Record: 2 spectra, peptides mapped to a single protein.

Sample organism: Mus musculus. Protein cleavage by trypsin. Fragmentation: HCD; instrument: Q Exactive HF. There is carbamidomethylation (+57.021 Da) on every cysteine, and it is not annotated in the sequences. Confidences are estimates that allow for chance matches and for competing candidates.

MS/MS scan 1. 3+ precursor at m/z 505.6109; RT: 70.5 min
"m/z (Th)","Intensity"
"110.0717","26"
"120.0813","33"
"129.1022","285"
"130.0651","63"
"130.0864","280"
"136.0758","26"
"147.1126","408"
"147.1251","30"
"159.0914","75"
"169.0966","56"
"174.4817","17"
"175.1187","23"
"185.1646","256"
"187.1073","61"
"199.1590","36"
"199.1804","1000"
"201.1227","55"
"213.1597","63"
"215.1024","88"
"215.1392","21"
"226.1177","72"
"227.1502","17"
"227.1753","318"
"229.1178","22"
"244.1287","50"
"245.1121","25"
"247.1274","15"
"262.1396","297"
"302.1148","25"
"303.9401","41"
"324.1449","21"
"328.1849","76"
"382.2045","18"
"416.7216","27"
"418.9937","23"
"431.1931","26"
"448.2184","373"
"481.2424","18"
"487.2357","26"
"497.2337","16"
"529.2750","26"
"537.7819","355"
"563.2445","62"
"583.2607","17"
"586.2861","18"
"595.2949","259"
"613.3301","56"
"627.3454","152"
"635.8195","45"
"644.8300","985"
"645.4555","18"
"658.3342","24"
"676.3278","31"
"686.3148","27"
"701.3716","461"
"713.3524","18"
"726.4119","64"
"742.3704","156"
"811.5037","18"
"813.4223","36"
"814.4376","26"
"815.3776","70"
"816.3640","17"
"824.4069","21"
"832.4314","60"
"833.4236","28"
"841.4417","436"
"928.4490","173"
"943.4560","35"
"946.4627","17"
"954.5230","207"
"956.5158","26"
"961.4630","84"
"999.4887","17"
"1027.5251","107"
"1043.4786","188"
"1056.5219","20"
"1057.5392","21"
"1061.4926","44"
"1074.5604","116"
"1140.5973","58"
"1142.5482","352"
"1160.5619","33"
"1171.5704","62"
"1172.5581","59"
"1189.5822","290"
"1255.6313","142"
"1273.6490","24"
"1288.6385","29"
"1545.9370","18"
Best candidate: ILVDLERLDWDK, probability 99%
Assignments: [(129.1022, "y1-18"), (130.0864, "y1-17"), (147.1126, "y1"), (159.0914, "imm W"), (185.1646, "internal LV-28"), (187.1073, "internal VD-28"), (199.1804, "a2"), (201.1227, "internal DL-28"), (213.1597, "internal LV"), (215.1024, "internal VD"), (227.1753, "b2"), (229.1178, "internal DL"), (244.1287, "y2-18"), (245.1121, "y2-17"), (262.1396, "y2"), (302.1148, "internal DW"), (328.1849, "internal LVD"), (416.7216, "y6^2"), (431.1931, "y3-17"), (448.2184, "y3"), (481.2424, "y7^2"), (537.7819, "y8^2"), (563.2445, "y4"), (586.2861, "y9-18^2"), (595.2949, "y9^2"), (627.3454, "b10^2"), (635.8195, "y10-18^2"), (644.8300, "y10^2"), (676.3278, "y5"), (701.3716, "y11^2"), (832.4314, "y6"), (943.4560, "y7-18"), (1057.5392, "y8-17"), (1074.5604, "y8"), (1171.5704, "y9-18"), (1172.5581, "y9-17"), (1189.5822, "y9")]

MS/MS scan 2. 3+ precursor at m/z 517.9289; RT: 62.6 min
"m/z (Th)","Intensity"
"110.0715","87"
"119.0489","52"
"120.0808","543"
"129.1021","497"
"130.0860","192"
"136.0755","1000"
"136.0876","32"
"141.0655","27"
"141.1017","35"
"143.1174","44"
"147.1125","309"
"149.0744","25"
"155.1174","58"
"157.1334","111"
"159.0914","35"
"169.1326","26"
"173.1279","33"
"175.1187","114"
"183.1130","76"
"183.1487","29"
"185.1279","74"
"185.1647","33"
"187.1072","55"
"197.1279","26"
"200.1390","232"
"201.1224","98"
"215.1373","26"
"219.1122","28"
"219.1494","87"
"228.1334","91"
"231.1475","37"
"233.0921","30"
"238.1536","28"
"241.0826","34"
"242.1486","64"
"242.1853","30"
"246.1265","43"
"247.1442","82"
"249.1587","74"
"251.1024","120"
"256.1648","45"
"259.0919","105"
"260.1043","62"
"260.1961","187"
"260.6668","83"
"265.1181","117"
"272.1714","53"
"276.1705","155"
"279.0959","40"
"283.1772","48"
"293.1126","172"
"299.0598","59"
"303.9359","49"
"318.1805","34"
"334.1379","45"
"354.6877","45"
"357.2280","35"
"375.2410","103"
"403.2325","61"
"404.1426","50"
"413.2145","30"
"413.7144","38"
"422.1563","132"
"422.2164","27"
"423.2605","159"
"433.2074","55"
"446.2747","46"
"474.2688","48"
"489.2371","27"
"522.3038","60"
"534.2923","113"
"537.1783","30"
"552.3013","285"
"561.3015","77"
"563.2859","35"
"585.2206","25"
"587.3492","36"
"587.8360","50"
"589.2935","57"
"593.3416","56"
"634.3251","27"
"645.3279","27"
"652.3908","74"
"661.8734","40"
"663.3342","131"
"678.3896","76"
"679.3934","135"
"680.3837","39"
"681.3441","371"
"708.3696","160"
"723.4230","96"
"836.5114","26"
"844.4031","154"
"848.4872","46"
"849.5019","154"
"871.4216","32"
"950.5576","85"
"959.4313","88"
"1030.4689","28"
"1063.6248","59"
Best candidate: FKVFADYEEYIK, probability 99%
Assignments: [(120.0808, "imm F"), (129.1021, "y1-18"), (130.0860, "y1-17"), (136.0755, "imm Y"), (147.1125, "y1"), (219.1122, "internal FA"), (219.1494, "internal VF-28"), (241.0826, "internal EE-18"), (242.1853, "y2-18"), (247.1442, "internal VF"), (251.1024, "internal DY-28"), (259.0919, "internal EE"), (260.1961, "y2"), (265.1181, "internal YE-28"), (276.1705, "b2"), (279.0959, "internal DY"), (293.1126, "internal YE"), (318.1805, "internal VFA"), (334.1379, "internal FAD"), (354.6877, "b6^2"), (357.2280, "b3-18"), (375.2410, "b3"), (404.1426, "internal YEE-18"), (422.1563, "internal YEE"), (423.2605, "y3"), (433.2074, "internal VFAD"), (446.2747, "internal KVFA"), (522.3038, "b4"), (534.2923, "y4-18"), (537.1783, "internal DYEE"), (552.3013, "y4"), (585.2206, "internal YEEY"), (593.3416, "b5"), (663.3342, "y5-18"), (681.3441, "y5"), (708.3696, "b6"), (844.4031, "y6"), (959.4313, "y7"), (1030.4689, "y8")]

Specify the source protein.
Glycogen phosphorylase, muscle form (Pygm, Q9WUB3).

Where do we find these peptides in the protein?
ILVDLERLDWDK (353-364), FKVFADYEEYIK (772-783).

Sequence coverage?
24 of its 842 residues (3%).